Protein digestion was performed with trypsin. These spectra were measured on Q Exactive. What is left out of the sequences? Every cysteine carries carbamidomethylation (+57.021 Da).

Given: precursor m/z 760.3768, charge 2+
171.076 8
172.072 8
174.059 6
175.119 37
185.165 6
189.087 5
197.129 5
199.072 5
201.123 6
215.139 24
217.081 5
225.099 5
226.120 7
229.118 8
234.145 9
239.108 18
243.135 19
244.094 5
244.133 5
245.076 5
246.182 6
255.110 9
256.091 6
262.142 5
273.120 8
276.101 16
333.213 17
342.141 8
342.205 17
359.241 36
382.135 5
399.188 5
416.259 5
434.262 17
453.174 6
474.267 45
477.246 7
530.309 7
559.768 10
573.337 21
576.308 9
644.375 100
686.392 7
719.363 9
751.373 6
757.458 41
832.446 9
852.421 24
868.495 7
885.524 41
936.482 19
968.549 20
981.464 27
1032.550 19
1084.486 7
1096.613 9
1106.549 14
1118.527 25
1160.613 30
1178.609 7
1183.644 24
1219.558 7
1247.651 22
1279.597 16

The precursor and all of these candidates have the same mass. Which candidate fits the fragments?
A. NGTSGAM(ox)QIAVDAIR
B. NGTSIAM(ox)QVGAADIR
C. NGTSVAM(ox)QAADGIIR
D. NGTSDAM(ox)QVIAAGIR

Candidate A: NGTSGAM(ox)QIAVDAIR.

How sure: very strong, 99%
Annotation: 175.119 = y1; 359.241 = y3; 474.267 = y4; 573.337 = y5; 644.375 = y6; 757.458 = y7; 885.524 = y8; 1032.550 = y9; 1160.613 = y11; 1247.651 = y12; 172.072 = b2; 273.120 = b3; 868.495 = y8-NH3; 434.262 = y8-H2O²⁺; 968.549 = y9-CH4SO; 1096.613 = y11-CH4SO; 1183.644 = y12-CH4SO; 255.110 = b3-H2O; 256.091 = b3-NH3; 342.141 = b4-H2O; 751.373 = prec-H2O²⁺; 171.076 = internal TS-H2O; 189.087 = internal TS; 276.101 = internal M(ox)Q